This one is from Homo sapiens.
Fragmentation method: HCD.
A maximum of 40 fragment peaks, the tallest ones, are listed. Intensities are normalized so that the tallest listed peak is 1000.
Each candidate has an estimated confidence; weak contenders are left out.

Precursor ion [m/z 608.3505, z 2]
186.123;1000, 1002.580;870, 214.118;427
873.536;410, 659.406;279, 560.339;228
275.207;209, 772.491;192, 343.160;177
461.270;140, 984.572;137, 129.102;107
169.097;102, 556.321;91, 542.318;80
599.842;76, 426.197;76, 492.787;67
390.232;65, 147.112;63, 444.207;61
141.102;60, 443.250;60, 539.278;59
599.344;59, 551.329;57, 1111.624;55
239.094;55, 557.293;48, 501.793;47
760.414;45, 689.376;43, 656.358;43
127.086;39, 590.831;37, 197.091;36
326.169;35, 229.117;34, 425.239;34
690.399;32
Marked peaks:
147.112	y1 +K
275.207	y2 +K
390.232	y3 +D
461.270	y4 +A
560.339	y5 +V
659.406	y6 +V
772.491	y7 +L
873.536	y8 +T
1002.580	y9 +E
501.793	y9(2+)
551.329	y10(2+) +V
214.118	b2 +NV
343.160	b3 +E
444.207	b4 +T
557.293	b5 +L
656.358	b6 +V
129.102	y1-18
984.572	y9-18
492.787	y9-18(2+)
542.318	y10-18(2+)
197.091	b2-17
426.197	b4-18
539.278	b5-18
186.123	a2
599.344	p-18(2+)
229.117	int. VE
443.250	int. VETL
599.842	p-18(2+) iso1
Candidate: NVETLVVADKK (confidence 99%)
Formula: C53H94N14O18 | Monoisotopic mass: 1214.6871 Da | Error: -0.5 ppm | Share of listed intensity explained: 89% | Source protein: A disintegrin and metalloproteinase with thrombospondin motifs 18 (ADAMTS18, Q8TE60) | Species: Homo sapiens | Stretches of unproven order: none